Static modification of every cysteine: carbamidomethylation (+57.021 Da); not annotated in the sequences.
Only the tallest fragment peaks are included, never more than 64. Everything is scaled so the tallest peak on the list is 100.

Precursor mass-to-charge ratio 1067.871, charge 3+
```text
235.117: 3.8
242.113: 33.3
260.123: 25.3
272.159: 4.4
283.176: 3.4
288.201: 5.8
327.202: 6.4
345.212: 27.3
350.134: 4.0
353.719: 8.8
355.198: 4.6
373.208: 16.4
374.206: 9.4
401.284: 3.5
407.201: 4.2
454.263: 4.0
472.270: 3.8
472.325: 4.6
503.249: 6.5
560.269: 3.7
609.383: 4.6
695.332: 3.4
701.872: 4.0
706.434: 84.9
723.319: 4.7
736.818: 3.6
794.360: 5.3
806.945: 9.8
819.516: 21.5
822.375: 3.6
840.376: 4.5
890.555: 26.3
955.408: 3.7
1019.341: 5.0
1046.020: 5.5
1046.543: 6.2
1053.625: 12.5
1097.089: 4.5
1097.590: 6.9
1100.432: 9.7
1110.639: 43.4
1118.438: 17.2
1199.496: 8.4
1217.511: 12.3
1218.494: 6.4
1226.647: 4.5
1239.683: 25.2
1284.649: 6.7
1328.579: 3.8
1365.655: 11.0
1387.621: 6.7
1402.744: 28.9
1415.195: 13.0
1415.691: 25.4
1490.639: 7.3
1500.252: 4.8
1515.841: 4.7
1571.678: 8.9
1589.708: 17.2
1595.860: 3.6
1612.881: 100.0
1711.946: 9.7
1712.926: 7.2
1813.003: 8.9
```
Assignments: 235.117 [int PH], 242.113 [b3-H2O], 260.123 [b3], 272.159 [int TGI], 288.201 [y2], 345.212 [y6-NH3^2+], 350.134 [int YEG], 353.719 [y6^2+], 355.198 [b4-H2O], 373.208 [b4], 374.206 [int PIY], 401.284 [y3], 454.263 [b5-H2O], 472.270 [b5], 472.325 [y4], 503.249 [int PIYE], 560.269 [int PIYEG], 609.383 [y5], 701.872 [y12^2+], 706.434 [y6], 736.818 [b15-H2O^2+], 806.945 [y14^2+], 819.516 [y7], 890.555 [y8], 1053.625 [y9], 1097.089 [y20^2+], 1097.590 [y20^2+ iso1], 1110.639 [y10], 1226.647 [y23^2+], 1239.683 [y11], 1365.655 [b26^2+], 1402.744 [y12], 1415.195 [y26^2+], 1415.691 [y26^2+ iso1], 1490.639 [b15], 1500.252 [y28^2+], 1515.841 [y13], 1571.678 [b16-H2O], 1589.708 [b16], 1595.860 [y14-NH3], 1612.881 [y14], 1711.946 [y15], 1813.003 [y16]
Assignment: TTGIVM(diox)DSGDGVSHTVPIYEGYALPHAILR
P(correct): 0.85
Lower-ranked matches: none of these, probability 0.15
PTMs: dioxidation on M6; Molecular formula: C141H221N37O46S; Measured neutral mass: 3200.591 Da

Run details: The sample under study is from Dreissena polymorpha. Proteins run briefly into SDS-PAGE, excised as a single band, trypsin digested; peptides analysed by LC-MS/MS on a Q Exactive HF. Proteins were digested with trypsin.